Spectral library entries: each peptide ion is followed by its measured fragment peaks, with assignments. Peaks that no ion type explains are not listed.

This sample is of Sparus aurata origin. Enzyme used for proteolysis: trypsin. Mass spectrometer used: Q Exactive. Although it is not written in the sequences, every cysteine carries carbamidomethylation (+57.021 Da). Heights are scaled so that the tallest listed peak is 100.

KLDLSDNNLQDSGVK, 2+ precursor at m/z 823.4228
129.102 <100> "y1-18"
130.085 <20> "y1-17"
147.112 <42> "y1"
242.185 <12> "b2"
357.210 <12> "b3"
390.232 <28> "y4"
616.289 <10> "y6-17"
633.318 <11> "y6"
672.350 <11> "b6"
746.399 <10> "y7"
814.907 <12> "precursor-17^2"
974.488 <21> "y9"
1089.504 <10> "y10"
1176.546 <28> "y11"
1289.622 <15> "y12"
1404.650 <19> "y13"
1517.731 <9> "y14"
1518.731 <13> "y14 iso1"
Match confidence: 99%

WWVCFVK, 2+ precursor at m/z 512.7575
72.081 <38> "imm(V)"
84.081 <20> "imm(K-17)"
120.080 <36> "imm(F)"
129.102 <24> "y1-18"
130.086 <20> "y1-17"
133.042 <12> "imm(C(cam))"
147.112 <34> "y1"
159.091 <100> "imm(W)"
246.180 <12> "y2"
260.105 <13> "internal VC"
280.110 <8> "internal CF-28"
308.104 <11> "internal CF"
345.169 <14> "a2"
373.164 <6> "b2"
393.247 <16> "y3"
407.172 <20> "internal VCF"
446.183 <6> "internal WVC"
553.277 <21> "y4"
652.344 <31> "y5"
838.422 <14> "y6"
Match confidence: 99%